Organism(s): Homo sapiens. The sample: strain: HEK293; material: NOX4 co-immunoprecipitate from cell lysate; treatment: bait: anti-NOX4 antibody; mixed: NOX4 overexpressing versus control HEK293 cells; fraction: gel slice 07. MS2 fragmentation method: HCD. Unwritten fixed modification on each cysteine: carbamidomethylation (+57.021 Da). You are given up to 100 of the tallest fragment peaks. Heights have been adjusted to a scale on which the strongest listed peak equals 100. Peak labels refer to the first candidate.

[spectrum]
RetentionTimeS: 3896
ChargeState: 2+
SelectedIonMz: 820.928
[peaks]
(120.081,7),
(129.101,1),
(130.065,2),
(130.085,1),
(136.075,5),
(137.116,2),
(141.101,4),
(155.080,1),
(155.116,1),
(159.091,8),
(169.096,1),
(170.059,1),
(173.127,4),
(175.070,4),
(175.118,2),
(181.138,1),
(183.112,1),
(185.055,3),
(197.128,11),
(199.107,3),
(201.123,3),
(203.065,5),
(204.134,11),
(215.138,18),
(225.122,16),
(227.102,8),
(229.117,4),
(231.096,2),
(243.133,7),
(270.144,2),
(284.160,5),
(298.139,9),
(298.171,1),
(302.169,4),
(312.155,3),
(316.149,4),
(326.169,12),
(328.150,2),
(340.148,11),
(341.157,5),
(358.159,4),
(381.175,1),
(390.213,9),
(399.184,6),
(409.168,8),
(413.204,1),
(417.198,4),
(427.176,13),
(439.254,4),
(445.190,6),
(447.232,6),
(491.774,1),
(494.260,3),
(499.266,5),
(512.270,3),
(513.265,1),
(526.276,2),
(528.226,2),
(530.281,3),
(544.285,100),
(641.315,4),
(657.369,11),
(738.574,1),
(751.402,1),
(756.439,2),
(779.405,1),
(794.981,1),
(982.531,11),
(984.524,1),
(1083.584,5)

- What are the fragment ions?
  204.134: y2, 390.213: y3, 447.232: y4, 544.285: y5, 657.369: y6, 756.439: y7, 982.531: y9, 491.774: y9 2+, 1083.584: y10, 243.133: b2, 358.159: b3, 445.190: b4, 225.122: b2-H2O, 340.148: b3-H2O, 427.176: b4-H2O, 641.315: b6-H2O, 215.138: a2, 417.198: a4, 155.080: internal PG, 173.127: internal SI-CO, 175.070: internal DS-CO, 183.112: internal SI-H2O, 185.055: internal DS-H2O, 199.107: internal TP, 201.123: internal SI, 203.065: internal DS, 227.102: internal PE, 229.117: internal LD, 284.160: internal SIT-H2O, 298.139: internal LDS-H2O, 302.169: internal SIT, 316.149: internal LDS, 326.169: internal PEV, 328.150: internal TPE, 341.157: internal PGW, 439.254: internal PEVL, 159.091: imm(W)

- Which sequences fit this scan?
  ELDSITPEVLPGWKG
How sure: secure

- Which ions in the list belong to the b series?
  b2, b3 and b4.

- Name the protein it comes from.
  MICOS complex subunit MIC60 (IMMT, Q16891), residues 372 to 386.